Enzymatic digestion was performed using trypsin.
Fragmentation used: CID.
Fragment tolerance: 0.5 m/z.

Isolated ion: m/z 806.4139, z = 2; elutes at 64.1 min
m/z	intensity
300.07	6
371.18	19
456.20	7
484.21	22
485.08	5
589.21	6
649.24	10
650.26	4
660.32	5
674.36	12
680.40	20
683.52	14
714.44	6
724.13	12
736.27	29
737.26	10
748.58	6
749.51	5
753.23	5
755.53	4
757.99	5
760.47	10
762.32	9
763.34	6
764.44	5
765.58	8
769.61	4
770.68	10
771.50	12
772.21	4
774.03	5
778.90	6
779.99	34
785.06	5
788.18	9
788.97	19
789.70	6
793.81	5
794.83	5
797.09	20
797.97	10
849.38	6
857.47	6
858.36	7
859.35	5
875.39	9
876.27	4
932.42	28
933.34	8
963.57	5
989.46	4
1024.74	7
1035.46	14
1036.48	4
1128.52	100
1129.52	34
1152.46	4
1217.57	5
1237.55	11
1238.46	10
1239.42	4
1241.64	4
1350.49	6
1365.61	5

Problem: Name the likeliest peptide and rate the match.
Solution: AIDALPVTAHPMTQF - firm

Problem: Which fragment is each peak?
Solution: 760.47: y6, 932.42: y8, 1128.52: y10, 1241.64: y11, 714.44: y13^2+, 300.07: b3, 371.18: b4, 484.21: b5, 680.40: b7, 989.46: b10, 1217.57: b12, 724.13: b14^2+, 456.20: a5, 485.08: b5 isotope, 933.34: y8 isotope, 1129.52: y10 isotope